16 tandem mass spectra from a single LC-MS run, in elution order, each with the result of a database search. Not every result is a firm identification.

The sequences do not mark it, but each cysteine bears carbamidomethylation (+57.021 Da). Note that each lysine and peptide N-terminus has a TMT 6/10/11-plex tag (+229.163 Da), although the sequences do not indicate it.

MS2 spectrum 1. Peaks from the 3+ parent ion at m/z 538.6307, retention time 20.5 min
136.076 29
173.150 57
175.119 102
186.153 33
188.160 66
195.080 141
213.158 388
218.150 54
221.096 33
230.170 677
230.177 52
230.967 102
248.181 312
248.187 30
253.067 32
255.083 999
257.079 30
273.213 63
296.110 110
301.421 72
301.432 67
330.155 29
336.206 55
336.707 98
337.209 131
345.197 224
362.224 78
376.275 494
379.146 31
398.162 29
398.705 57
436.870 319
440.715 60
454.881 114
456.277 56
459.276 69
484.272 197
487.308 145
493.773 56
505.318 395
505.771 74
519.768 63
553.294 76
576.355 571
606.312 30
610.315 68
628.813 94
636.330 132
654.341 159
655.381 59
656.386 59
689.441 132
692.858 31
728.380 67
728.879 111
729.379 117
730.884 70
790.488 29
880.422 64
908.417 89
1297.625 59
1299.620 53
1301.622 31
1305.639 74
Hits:
1) LT(ph)AMQALAEK | 35%
2) anything else | 65%
Neutral mass: 1612.870 Da
Annotated peaks: 376.275 is y1 | 505.318 is y2 | 576.355 is y3 | 689.441 is y4 | 487.308 is y2-H2O | 336.707 is y4-NH3++ | 908.417 is b6-NH3 | 230.170 is cleaved tag

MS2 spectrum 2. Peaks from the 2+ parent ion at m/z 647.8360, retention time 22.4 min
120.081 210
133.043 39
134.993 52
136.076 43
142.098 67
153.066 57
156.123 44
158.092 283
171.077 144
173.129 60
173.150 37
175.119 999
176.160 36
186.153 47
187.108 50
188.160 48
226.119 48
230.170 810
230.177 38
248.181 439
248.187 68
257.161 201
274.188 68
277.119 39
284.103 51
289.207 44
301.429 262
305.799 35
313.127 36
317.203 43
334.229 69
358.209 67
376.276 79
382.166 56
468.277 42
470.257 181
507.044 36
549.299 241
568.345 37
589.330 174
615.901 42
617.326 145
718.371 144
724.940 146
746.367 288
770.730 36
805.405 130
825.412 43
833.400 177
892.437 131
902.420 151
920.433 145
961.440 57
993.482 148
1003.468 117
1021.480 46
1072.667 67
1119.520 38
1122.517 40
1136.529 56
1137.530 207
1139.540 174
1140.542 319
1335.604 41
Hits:
1) SH(ox)FESSTVR | 90%
Chemical formula: C52[13C]4H88N15[15N]O19 | Monoisotopic mass: 1293.6516 Da | Matched intensity: 61% | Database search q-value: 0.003 | Source protein: Band 4.1-like protein 3 (Epb41l3, Q9WV92) | Protein positions: 786-794 | Neutral mass: 1293.657 Da
Annotated peaks: 175.119 is y1 | 274.188 is y2 | 549.299 is y5 | 825.412 is y7 | 317.203 is b1 | 470.257 is b2 | 617.326 is b3 | 746.367 is b4 | 833.400 is b5 | 920.433 is b6 | 1021.480 is b7 | 158.092 is y1-NH3 | 257.161 is y2-NH3 | 358.209 is y3-NH3 | 961.440 is y8-NH3 | 902.420 is b6-H2O | 1003.468 is b7-H2O | 289.207 is a1 | 589.330 is a3 | 718.371 is a4 | 805.405 is a5 | 892.437 is a6 | 993.482 is a7 | 277.119 is int. FE | 120.081 is imm. F | 230.170 is cleaved tag

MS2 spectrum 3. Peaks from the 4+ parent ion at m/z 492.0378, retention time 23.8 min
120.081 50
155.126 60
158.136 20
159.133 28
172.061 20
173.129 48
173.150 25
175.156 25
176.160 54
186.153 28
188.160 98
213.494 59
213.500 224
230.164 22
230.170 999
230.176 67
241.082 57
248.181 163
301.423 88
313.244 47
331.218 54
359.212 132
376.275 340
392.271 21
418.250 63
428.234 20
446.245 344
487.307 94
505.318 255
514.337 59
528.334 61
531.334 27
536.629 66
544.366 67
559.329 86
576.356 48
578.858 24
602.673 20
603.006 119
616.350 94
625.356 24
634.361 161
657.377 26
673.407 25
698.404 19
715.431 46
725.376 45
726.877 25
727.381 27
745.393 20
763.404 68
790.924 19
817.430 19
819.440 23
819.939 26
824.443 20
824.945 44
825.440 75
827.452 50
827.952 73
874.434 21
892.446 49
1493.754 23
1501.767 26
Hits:
1) ESIRKEEEEK isolated at M+1 | 99%
Chemical formula: C76[13C]12H149N18[15N]3O28 | Monoisotopic mass: 1963.1195 Da | Matched intensity: 59% | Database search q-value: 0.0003 | Neutral mass: 1964.122 Da (M+1 peak)
Annotated peaks: 376.275 is y1 | 505.318 is y2 | 634.361 is y3 | 763.404 is y4 | 892.446 is y5 | 625.356 is y6++ | 359.212 is b1 | 446.245 is b2 | 559.329 is b3 | 715.431 is b4 | 487.307 is y2-H2O | 616.350 is y3-H2O | 745.393 is y4-H2O | 874.434 is y5-H2O | 428.234 is b2-H2O | 698.404 is b4-NH3 | 528.334 is b5-NH3++ | 657.377 is b7-NH3++ | 331.218 is a1 | 418.250 is a2 | 531.334 is a3 | 230.170 is cleaved tag

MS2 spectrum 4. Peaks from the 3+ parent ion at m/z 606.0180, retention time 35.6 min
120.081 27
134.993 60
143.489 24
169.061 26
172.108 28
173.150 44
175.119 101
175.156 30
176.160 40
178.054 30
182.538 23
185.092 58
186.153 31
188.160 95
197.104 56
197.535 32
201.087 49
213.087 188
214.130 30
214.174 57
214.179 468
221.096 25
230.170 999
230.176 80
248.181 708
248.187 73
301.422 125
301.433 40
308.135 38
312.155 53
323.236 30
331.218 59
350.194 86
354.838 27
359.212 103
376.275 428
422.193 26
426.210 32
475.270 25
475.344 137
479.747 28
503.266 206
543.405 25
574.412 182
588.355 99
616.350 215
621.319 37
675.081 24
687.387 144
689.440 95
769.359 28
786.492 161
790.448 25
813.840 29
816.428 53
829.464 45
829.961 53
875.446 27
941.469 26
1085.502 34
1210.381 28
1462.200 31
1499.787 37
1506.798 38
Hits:
1) EGSLAEGRPDVVK isolated at M+1 | 99%
Chemical formula: C73[13C]8H137N19[15N]2O25 | Monoisotopic mass: 1814.0304 Da | Matched intensity: 48% | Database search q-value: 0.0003 | Source protein: Breast cancer anti-estrogen resistance protein 3 homolog (Bcar3, Q9QZK2) | Protein positions: 269-281 | Neutral mass: 1815.032 Da (M+1 peak)
Annotated peaks: 376.275 is y1 | 475.344 is y2 | 574.412 is y3 | 689.440 is y4 | 786.492 is y5 | 359.212 is b1 | 503.266 is b3 | 616.350 is b4 | 687.387 is b5 | 816.428 is b6 | 621.319 is b10++ | 331.218 is a1 | 475.270 is a3 | 588.355 is a4 | 312.155 is int. PDV | 426.210 is int. GRPD | 230.170 is cleaved tag

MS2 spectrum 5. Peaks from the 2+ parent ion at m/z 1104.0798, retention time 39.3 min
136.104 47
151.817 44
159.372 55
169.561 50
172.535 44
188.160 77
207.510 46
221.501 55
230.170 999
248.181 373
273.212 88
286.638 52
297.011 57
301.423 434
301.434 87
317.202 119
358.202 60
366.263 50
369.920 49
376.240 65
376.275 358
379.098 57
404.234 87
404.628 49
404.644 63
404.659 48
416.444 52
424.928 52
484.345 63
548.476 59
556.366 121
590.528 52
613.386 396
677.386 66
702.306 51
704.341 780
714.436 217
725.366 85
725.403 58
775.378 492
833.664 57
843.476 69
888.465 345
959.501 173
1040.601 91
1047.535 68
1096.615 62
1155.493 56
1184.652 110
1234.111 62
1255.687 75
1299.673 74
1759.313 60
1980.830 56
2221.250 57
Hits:
1) SSQGDALASGPVETGPM(ox)K isolated at M+1 | 75%
2) SSQGDALASGPVETGP(ox)MK isolated at M+1 | 25%
The site of the modification is ambiguous.
Source protein: Serine/threonine-protein kinase mTOR (Mtor, Q9JLN9) | Protein positions: 1239-1256 | Neutral mass: 2206.145 Da (M+1 peak)
Annotated peaks (best match): 376.275 is y1 | 677.386 is y4 | 317.202 is b1 | 404.234 is b2 | 704.341 is b5 | 775.378 is b6 | 888.465 is b7 | 959.501 is b8 | 1299.673 is b12 | 556.366 is y3-CH4SO | 613.386 is y4-CH4SO | 714.436 is y5-CH4SO | 843.476 is y6-CH4SO | 1096.615 is y9-CH4SO | 376.240 is a2 | 230.170 is cleaved tag

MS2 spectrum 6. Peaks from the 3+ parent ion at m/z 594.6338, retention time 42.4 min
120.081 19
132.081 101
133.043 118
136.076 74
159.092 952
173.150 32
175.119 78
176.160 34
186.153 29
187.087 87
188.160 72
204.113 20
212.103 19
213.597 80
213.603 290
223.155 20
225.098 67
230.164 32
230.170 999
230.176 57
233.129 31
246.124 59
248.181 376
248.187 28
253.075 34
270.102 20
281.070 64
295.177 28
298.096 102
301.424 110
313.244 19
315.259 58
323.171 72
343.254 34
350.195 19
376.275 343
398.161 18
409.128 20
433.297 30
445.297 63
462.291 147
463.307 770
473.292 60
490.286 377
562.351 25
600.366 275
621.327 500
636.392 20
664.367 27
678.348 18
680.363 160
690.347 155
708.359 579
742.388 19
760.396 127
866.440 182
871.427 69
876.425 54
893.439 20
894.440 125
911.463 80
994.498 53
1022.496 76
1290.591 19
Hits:
1) PYMSWQCHSK | 99%
Chemical formula: C74[13C]8H122N18[15N]2O20S2 | Monoisotopic mass: 1780.8795 Da | Matched intensity: 74% | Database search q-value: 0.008 | Source protein: DmX-like protein 2 (Dmxl2, Q8BPN8) | Protein positions: 2840-2849 | Neutral mass: 1780.880 Da
Annotated peaks: 376.275 is y1 | 463.307 is y2 | 600.366 is y3 | 760.396 is y4 | 490.286 is b2 | 621.327 is b3 | 708.359 is b4 | 894.440 is b5 | 1022.496 is b6 | 445.297 is y2-H2O | 223.155 is y2-H2O++ | 742.388 is y4-H2O | 871.427 is y5-NH3 | 690.347 is b4-H2O | 876.425 is b5-H2O | 462.291 is a2 | 680.363 is a4 | 866.440 is a5 | 994.498 is a6 | 225.098 is int. HS | 270.102 is int. CH-CO | 298.096 is int. CH | 133.043 is imm. C(cam) | 136.076 is imm. Y | 159.092 is imm. W | 230.170 is cleaved tag

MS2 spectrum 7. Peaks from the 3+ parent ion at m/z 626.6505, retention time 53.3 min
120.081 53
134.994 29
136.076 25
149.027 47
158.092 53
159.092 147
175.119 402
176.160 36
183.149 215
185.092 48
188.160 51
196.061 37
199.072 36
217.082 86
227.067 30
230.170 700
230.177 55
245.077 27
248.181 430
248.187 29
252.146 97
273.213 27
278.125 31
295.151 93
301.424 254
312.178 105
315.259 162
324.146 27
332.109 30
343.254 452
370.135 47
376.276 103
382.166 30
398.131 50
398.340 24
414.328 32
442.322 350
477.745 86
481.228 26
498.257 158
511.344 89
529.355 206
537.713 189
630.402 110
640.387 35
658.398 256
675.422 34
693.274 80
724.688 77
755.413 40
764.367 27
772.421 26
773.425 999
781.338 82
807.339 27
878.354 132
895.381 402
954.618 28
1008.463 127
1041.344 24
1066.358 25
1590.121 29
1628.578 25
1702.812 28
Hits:
1) LVSEDPIND(-h2o)GEWHR | 75%
2) LVSEDPINDGE(-h2o)WHR | 15%
The site of the modification is ambiguous.
Source protein: Basement membrane-specific heparan sulfate proteoglycan core protein (Hspg2, E9PZ16) | Protein positions: 4274-4287 | Neutral mass: 1876.930 Da
Annotated peaks (best match): 175.119 is y1 | 312.178 is y2 | 498.257 is y3 | 781.338 is y6 | 895.381 is y7 | 1008.463 is y8 | 343.254 is b1 | 442.322 is b2 | 529.355 is b3 | 658.398 is b4 | 773.425 is b5 | 158.092 is y1-NH3 | 295.151 is y2-NH3 | 481.228 is y3-NH3 | 382.166 is y6-H2O++ | 878.354 is y7-NH3 | 511.344 is b3-H2O | 640.387 is b4-H2O | 755.413 is b5-H2O | 315.259 is a1 | 414.328 is a2 | 630.402 is a4 | 199.072 is int. SE-H2O | 217.082 is int. SE | 227.067 is int. ED-H2O | 245.077 is int. ED | 324.146 is int. WH | 332.109 is int. SED | 398.131 is int. ND(-h2o)GE | 159.092 is imm. W | 230.170 is cleaved tag

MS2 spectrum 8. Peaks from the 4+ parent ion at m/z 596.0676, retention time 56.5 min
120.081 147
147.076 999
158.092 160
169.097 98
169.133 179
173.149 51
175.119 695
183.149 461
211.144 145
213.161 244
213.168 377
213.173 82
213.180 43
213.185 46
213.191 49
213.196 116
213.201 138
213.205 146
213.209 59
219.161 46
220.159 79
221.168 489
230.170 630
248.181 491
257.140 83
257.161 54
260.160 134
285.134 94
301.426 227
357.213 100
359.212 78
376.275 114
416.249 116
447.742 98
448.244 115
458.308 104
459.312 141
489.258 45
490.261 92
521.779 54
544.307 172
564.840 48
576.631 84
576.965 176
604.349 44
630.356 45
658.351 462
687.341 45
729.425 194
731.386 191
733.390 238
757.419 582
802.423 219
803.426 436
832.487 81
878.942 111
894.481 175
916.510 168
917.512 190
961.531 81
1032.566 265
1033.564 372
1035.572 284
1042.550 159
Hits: no confident match
Neutral mass: 2380.241 Da

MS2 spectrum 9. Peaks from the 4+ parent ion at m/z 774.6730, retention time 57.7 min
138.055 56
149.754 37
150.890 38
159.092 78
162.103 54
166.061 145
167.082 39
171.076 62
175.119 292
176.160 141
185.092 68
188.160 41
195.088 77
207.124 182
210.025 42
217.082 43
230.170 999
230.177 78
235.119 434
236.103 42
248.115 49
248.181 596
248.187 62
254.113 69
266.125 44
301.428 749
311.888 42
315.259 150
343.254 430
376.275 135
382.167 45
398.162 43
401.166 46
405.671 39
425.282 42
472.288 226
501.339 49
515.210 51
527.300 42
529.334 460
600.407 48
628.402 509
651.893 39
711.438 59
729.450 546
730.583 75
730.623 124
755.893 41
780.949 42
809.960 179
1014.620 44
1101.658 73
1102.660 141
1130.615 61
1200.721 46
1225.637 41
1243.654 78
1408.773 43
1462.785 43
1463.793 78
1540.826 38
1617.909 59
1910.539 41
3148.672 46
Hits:
1) LWVTPSSENPHGATSTVSQGKPSLR isolated at M+1 | 98%
Chemical formula: C130[13C]8H222N36[15N]2O42 | Monoisotopic mass: 3093.6613 Da | Matched intensity: 51% | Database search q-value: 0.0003 | Source protein: Tight junction protein 1 (Tjp1, A0A0U1RPB2) | Protein positions: 31-55 | Neutral mass: 3094.663 Da (M+1 peak)
Annotated peaks: 175.119 is y1 | 472.288 is y4 | 1014.620 is y7 | 1101.658 is y8 | 1200.721 is y9 | 780.949 is y13++ | 1617.909 is y14 | 343.254 is b1 | 529.334 is b2 | 628.402 is b3 | 729.450 is b4 | 1243.654 is b9 | 711.438 is b4-H2O | 1225.637 is b9-H2O | 315.259 is a1 | 501.339 is a2 | 600.407 is a3 | 266.125 is int. HGA | 401.166 is int. PSSE | 515.210 is int. PSSEN | 159.092 is imm. W | 230.170 is cleaved tag | 1102.660 is y8 M+1

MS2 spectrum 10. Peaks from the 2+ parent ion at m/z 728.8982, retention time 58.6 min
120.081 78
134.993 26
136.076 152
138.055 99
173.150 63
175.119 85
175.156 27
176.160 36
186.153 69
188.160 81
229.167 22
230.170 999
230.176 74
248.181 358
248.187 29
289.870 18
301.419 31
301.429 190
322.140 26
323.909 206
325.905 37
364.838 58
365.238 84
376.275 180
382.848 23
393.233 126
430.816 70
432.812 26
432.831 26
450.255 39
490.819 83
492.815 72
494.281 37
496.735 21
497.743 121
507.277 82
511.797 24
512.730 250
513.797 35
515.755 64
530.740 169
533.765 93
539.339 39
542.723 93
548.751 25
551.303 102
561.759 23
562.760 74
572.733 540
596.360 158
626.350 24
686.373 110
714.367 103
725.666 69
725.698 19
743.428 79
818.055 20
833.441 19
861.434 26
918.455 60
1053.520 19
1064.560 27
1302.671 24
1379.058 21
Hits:
1) YTGYFGYK | 99%
Chemical formula: C66[13C]8H103N11[15N]2O17 | Monoisotopic mass: 1455.7804 Da | Matched intensity: 40% | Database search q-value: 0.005 | Source protein: TNF receptor-associated factor 3 (Traf3, Q60803) | Protein positions: 445-452 | Neutral mass: 1455.782 Da | Cleavage: one end was not made by the enzyme
Annotated peaks: 376.275 is y1 | 539.339 is y2 | 596.360 is y3 | 743.428 is y4 | 1064.560 is y7 | 393.233 is b1 | 494.281 is b2 | 551.303 is b3 | 714.367 is b4 | 861.434 is b5 | 918.455 is b6 | 365.238 is a1 | 686.373 is a4 | 833.441 is a5 | 322.140 is int. TGY | 120.081 is imm. F | 136.076 is imm. Y | 230.170 is cleaved tag

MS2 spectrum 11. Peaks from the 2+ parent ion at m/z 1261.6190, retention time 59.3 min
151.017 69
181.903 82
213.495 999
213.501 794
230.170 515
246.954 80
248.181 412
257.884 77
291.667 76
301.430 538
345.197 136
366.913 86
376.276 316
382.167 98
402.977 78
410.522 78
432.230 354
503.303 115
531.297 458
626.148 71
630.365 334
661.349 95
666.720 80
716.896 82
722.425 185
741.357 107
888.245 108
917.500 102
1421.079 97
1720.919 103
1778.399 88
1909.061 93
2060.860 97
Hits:
1) DSVVWEYTDNSTGDTSSAK isolated at M+2 | 90%
Chemical formula: C102[13C]8H168N24[15N]2O41 | Monoisotopic mass: 2519.2069 Da | Matched intensity: 34% | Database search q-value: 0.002 | Source protein: Terminal uridylyltransferase 7 (Tut7, Q5BLK4) | Protein positions: 505-523 | Neutral mass: 2521.223 Da (M+2 peak)
Annotated peaks: 376.276 is y1 | 722.425 is y5 | 345.197 is b1 | 432.230 is b2 | 531.297 is b3 | 630.365 is b4 | 503.303 is a3 | 230.170 is cleaved tag

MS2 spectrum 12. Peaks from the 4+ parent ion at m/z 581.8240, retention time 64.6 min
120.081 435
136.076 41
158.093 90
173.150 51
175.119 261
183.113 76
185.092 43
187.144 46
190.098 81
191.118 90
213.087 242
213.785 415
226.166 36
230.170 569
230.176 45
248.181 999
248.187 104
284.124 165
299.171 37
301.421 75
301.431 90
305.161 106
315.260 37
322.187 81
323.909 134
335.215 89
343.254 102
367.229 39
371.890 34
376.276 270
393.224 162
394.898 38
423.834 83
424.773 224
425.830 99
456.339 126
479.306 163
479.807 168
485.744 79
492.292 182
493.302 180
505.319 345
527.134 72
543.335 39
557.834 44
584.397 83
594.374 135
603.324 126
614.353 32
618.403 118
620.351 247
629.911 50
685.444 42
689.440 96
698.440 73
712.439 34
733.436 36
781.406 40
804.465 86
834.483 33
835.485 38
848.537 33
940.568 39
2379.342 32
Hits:
1) KFNHQNFDTLQVAFR isolated at M+1 | 99%
Chemical formula: C101[13C]8H165N27[15N]2O27 | Monoisotopic mass: 2322.2639 Da | Matched intensity: 35% | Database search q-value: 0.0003 | Source protein: EF-hand domain-containing family member B (Efhb, Q8CDU5) | Protein positions: 577-591 | Neutral mass: 2323.267 Da (M+1 peak)
Annotated peaks: 175.119 is y1 | 322.187 is y2 | 393.224 is y3 | 492.292 is y4 | 620.351 is y5 | 733.436 is y6 | 834.483 is y7 | 848.537 is b3 | 424.773 is b3++ | 493.302 is b4++ | 371.890 is b5+++ | 614.353 is b6++ | 158.093 is y1-NH3 | 305.161 is y2-NH3 | 603.324 is y5-NH3 | 299.171 is int. QVA | 120.081 is imm. F | 230.170 is cleaved tag | 835.485 is y7 M+1

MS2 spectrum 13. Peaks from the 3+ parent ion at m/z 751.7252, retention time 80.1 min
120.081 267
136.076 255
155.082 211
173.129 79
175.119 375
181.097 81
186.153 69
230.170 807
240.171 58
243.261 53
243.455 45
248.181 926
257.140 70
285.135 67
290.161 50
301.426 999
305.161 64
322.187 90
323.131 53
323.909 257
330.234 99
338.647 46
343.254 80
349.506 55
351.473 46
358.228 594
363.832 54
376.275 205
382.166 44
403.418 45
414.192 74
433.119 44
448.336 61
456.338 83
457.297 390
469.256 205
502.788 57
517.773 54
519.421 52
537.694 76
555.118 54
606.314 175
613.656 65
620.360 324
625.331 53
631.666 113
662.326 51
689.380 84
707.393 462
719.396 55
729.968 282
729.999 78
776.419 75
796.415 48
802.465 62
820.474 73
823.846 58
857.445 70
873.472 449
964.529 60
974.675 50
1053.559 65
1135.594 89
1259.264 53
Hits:
1) QVYSLSGNGPM(ox)PGLHFFR isolated at M+1 | 80%
2) QVYSLSGNGP(ox)MPGLHFFR isolated at M+1 | 15%
The site of the modification is ambiguous.
Source protein: Diacylglycerol kinase beta (Dgkb, Q6NS52) | Protein positions: 465-482 | Neutral mass: 2252.154 Da (M+1 peak)
Annotated peaks (best match): 175.119 is y1 | 322.187 is y2 | 469.256 is y3 | 606.314 is y4 | 719.396 is y5 | 776.419 is y6 | 873.472 is y7 | 358.228 is b1 | 457.297 is b2 | 620.360 is b3 | 707.393 is b4 | 820.474 is b5 | 964.529 is b7 | 1135.594 is b9 | 305.161 is y2-NH3 | 1053.559 is y9-CH4SO | 689.380 is b4-H2O | 802.465 is b5-H2O | 330.234 is a1 | 155.082 is int. GP | 257.140 is int. HF-CO | 285.135 is int. HF | 120.081 is imm. F | 136.076 is imm. Y | 230.170 is cleaved tag

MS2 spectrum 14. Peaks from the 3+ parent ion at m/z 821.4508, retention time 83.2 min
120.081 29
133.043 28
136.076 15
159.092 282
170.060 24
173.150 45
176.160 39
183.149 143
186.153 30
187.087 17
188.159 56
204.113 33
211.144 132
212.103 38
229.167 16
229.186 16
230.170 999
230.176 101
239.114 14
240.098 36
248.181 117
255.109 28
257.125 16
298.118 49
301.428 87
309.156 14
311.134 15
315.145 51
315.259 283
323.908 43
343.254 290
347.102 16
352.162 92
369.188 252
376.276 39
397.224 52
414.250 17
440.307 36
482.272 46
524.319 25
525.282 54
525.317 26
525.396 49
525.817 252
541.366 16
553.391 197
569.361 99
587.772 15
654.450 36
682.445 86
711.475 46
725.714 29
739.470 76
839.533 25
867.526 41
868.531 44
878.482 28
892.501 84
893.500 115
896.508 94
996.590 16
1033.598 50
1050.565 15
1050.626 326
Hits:
1) LPLWQQACADPNKIPD(-h2o)R | 85%
2) anything else | 15%
Chemical formula: C105[13C]8H178N28[15N]2O29S | Monoisotopic mass: 2461.3306 Da | Matched intensity: 75% | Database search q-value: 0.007 | Source protein: BAR/IMD domain-containing adapter protein 2 (Baiap2, Q8BKX1) | Protein positions: 223-239 | Neutral mass: 2461.331 Da
Annotated peaks: 369.188 is y3 | 482.272 is y4 | 839.533 is y5 | 1050.626 is y7 | 525.817 is y7++ | 343.254 is b1 | 440.307 is b2 | 553.391 is b3 | 739.470 is b4 | 867.526 is b5 | 255.109 is y2-NH3 | 352.162 is y3-NH3 | 1033.598 is y7-NH3 | 315.259 is a1 | 525.396 is a3 | 711.475 is a4 | 183.149 is int. PL-CO | 211.144 is int. PL | 212.103 is int. PN | 257.125 is int. QQ | 315.145 is int. WQ | 347.102 is int. CAD | 397.224 is int. PLW | 525.282 is int. PLWQ | 569.361 is int. PNK | 682.445 is int. PNKI | 133.043 is imm. C(cam) | 159.092 is imm. W | 230.170 is cleaved tag | 868.531 is b5 M+1

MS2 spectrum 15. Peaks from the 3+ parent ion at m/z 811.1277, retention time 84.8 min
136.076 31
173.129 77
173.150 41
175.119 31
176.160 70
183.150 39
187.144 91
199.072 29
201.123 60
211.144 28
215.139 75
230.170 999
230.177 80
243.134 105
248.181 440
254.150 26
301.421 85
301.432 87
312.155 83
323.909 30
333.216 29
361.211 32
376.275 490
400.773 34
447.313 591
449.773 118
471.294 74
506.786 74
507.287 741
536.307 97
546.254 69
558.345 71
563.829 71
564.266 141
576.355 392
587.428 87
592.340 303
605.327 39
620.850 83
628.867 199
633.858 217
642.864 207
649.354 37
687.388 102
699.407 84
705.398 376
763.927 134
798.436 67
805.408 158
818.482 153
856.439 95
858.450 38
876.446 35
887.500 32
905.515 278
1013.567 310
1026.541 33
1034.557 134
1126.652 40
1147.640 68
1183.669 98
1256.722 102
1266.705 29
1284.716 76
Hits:
1) KVD(-h2o)DDLGTIESLEEAK | 45%
2) KVDD(-h2o)DLGTIESLEEAK | 45%
3) anything else | 10%
The site of the modification is ambiguous.
Source protein: Myosin-10 (Myh10, Q61879) | Protein positions: 1379-1394 | Neutral mass: 2430.361 Da
Annotated peaks (best match): 376.275 is y1 | 447.313 is y2 | 576.355 is y3 | 705.398 is y4 | 818.482 is y5 | 905.515 is y6 | 1034.557 is y7 | 1147.640 is y8 | 587.428 is b1 | 449.773 is b4++ | 1013.567 is b5 | 507.287 is b5++ | 1126.652 is b6 | 563.829 is b6++ | 1183.669 is b7 | 592.340 is b7++ | 1284.716 is b8 | 642.864 is b8++ | 699.407 is b9++ | 763.927 is b10++ | 558.345 is y3-H2O | 687.388 is y4-H2O | 887.500 is y6-H2O | 1266.705 is b8-H2O | 633.858 is b8-H2O++ | 798.436 is b11-H2O++ | 1256.722 is a8 | 173.129 is int. SL-CO | 187.144 is int. TI-CO | 201.123 is int. SL | 215.139 is int. TI | 243.134 is int. IE | 230.170 is cleaved tag

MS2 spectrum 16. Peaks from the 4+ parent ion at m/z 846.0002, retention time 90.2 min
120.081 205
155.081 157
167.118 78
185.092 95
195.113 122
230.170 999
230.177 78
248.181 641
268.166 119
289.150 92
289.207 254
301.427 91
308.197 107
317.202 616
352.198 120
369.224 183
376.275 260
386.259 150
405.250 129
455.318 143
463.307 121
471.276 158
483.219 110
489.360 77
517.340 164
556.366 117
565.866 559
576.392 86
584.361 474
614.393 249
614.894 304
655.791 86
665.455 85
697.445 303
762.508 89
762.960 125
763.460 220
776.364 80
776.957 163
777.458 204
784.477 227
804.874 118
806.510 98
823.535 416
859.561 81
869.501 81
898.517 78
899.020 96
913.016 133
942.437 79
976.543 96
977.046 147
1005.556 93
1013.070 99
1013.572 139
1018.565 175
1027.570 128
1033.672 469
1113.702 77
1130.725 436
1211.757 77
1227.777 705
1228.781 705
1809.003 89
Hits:
1) SPGLLSPTFRPGIPSSQTVPPPLPKPPR isolated at M+2 | 90%
Chemical formula: C151[13C]8H258N38[15N]2O40 | Monoisotopic mass: 3377.9593 Da | Matched intensity: 74% | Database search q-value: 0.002 | Source protein: Phosphatidylinositol 4,5-bisphosphate 5-phosphatase A (Inpp5j, P59644) | Protein positions: 320-347 | Neutral mass: 3379.972 Da (M+2 peak)
Annotated peaks: 369.224 is y3 | 823.535 is y5 | 1033.672 is y7 | 517.340 is y7++ | 1130.725 is y8 | 565.866 is y8++ | 1227.777 is y9 | 614.393 is y9++ | 317.202 is b1 | 471.276 is b3 | 584.361 is b4 | 697.445 is b5 | 784.477 is b6 | 776.957 is b13++ | 976.543 is b17++ | 352.198 is y3-NH3 | 806.510 is y5-NH3 | 1113.702 is y8-NH3 | 289.207 is a1 | 386.259 is a2 | 556.366 is a4 | 155.081 is int. PG | 167.118 is int. PP-CO | 185.092 is int. SP | 195.113 is int. PP | 268.166 is int. PGL | 308.197 is int. PPL | 405.250 is int. PPPL | 455.318 is int. PK | 665.455 is int. PLPK | 762.508 is int. PPLPK | 859.561 is int. PPPLPK | 120.081 is imm. F | 230.170 is cleaved tag | 614.894 is y9++ M+1 | 777.458 is b13++ M+1 | 977.046 is b17++ M+1 | 1228.781 is y9 M+1

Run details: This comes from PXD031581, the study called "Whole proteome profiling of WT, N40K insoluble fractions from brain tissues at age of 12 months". Biological source: Mus musculus. Experimental condition: run type: fraction series; material: hippocampus; time: 12 months of age; extract: RIPA-insoluble fraction (8 M urea, 2% SDS); tmt mix: wild type and N40K transgenic; fraction: 30. Digestion was done with trypsin. The peptide ions were fragmented by HCD; the mass spectrometer was Q Exactive HF.